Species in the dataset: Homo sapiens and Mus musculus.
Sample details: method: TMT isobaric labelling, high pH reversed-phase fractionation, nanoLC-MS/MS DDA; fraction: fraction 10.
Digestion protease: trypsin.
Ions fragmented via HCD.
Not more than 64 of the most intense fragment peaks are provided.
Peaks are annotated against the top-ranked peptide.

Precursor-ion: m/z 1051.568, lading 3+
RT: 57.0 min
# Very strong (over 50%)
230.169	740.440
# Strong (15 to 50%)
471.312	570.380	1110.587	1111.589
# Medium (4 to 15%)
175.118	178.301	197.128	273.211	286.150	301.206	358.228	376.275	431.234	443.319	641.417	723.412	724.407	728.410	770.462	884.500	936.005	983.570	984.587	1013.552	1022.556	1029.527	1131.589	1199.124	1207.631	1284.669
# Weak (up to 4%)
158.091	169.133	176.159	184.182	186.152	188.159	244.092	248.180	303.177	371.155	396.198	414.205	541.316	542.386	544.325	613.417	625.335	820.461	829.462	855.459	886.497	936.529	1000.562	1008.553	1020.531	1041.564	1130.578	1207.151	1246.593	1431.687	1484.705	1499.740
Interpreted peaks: 175.118 y1, 303.177 y2, 431.234 y3, 544.325 y4, 740.440 y6, 855.459 y7, 1110.587 y10, 820.461 y13^2, 301.206 b1, 358.228 b2, 471.312 b3, 570.380 b4, 641.417 b5, 770.462 b6, 884.500 b7, 983.570 b8, 158.091 y1-NH3, 286.150 y2-NH3, 414.205 y3-NH3, 723.412 y6-NH3, 273.211 a1, 443.319 a3, 542.386 a4, 169.133 PV-CO internal, 197.128 PV internal, 244.092 EN internal, 371.155 PSAD internal, 230.169 whole tag, 1111.589 y10 iso1
Proposed sequence: (+229.16)-AGLVAENVGQDTEATK(+229.16)PSADPVIQQR
P(correct): 0.99
Mods: a TMT 6/10/11-plex tag on the N-terminus and a TMT 6/10/11-plex tag on K16
Chemical formula: C129[13C]8H228N36[15N]2O46
Intensity explained: 75%
Cleavages seen: 16 of 25
Taxon: Mus musculus
Precursor neutral mass: 3151.682 Da